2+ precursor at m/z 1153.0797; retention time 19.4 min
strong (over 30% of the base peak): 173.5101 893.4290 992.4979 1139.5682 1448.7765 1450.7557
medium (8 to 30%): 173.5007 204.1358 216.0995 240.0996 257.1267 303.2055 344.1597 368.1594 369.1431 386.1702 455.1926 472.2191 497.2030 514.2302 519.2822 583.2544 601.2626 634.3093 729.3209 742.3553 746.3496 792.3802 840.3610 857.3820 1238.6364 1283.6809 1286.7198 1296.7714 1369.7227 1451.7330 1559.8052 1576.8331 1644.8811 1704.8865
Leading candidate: SQQQEQQPIVFVTGTDTDVGK - 99%
Bond coverage: 15 of 20
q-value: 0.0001
From protein: Dethiobiotin synthetase (BIO4, P53630)
Location: 5-25
Organism: Saccharomyces cerevisiae
Observed mass: 2304.145 Da
Residues whose order the peaks leave open: S1-Q2, P8-I9, G14-T15, T17-D18, G20-K21
Ion assignments:
  1448.7765 y14
  893.4290 y9
  1139.5682 y11
  992.4979 y10
  792.3802 y8
  857.3820 b7
  601.2626 b5
  257.1267 internal-QQ
  1238.6364 y12
  472.2191 b4
  216.0995 b2
  344.1597 b3
  729.3209 b6
  386.1702 internal-QQE
  840.3610 b7-NH3
  583.2544 b5-H2O
  1559.8052 y15-NH3
  455.1926 b4-NH3
  368.1594 internal-QQE-H2O
  204.1358 y2
  514.2302 internal-QQQE
  1704.8865 y16
  303.2055 y3
  519.2822 y5
  1576.8331 y15
  634.3093 y6

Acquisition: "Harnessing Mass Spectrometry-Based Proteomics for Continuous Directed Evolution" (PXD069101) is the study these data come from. Sample from Saccharomyces cerevisiae. Sample details: method: nano C18 LC, Orbitrap Fusion DDA, label-free. The proteins had been digested by trypsin. The peptide ions were fragmented by HCD.